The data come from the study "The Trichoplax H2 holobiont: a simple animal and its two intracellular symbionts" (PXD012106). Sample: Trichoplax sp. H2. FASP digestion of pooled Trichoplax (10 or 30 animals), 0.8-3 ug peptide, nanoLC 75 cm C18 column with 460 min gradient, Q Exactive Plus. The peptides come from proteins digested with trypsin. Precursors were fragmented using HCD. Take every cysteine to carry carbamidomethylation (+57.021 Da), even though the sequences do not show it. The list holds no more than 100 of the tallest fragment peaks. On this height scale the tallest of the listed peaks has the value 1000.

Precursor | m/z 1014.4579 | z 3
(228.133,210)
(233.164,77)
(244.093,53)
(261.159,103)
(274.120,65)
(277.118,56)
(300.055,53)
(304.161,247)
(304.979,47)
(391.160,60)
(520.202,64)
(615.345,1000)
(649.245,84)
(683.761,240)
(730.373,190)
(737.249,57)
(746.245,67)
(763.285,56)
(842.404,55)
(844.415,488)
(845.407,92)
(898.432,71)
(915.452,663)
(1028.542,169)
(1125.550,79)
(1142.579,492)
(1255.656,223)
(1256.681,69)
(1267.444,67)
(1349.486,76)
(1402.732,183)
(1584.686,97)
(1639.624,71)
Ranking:
#1 QDFEENGSMDNVCLFLNLANDPTIER	99%
Precursor mass error: -0.8 ppm
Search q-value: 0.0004
Source protein: Vacuolar proton pump subunit B (TRIADDRAFT_32492, B3SAY3)
Measured neutral mass: 3040.352 Da
Marked peaks: 615.35: y5, 915.45: y8, 1142.58: y10, 844.42: y7, 304.16: y2, 1255.66: y11, 228.13: LN internal, 730.37: y6, 1402.73: y12, 1028.54: y9, 261.16: LF internal, 649.25: b5, 1125.55: y10-NH3, 233.16: LF-CO internal, 1349.49: b12-NH3, 1639.62: b14, 898.43: y8-NH3, 1267.44: b11, 274.12: CL internal, 520.20: b4, 391.16: b3, 277.12: FE internal, 763.29: b6, 244.09: b2